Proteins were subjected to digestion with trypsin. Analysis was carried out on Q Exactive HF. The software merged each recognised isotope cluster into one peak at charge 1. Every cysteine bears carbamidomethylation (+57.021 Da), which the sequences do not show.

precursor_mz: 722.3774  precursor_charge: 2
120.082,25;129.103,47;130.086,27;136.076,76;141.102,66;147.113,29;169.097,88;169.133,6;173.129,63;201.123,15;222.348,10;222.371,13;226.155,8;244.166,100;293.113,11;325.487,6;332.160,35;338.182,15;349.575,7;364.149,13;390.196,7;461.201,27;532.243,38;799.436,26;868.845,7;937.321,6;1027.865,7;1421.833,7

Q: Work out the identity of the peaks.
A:
| m/z | ion |
|---|---|
| 147.113 | y_1 |
| 244.166 | y_2 |
| 799.436 | y_9 |
| 169.097 | b_2 |
| 332.160 | b_3 |
| 461.201 | b_4 |
| 532.243 | b_5 |
| 129.103 | y_1-H2O |
| 130.086 | y_1-NH3 |
| 226.155 | y_2-H2O |
| 141.102 | a_2 |
| 293.113 | internal YE |
| 364.149 | internal AYE |
| 136.076 | immonium Y |

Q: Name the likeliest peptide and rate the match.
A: PAYEAIAAAGDAVPK (confident)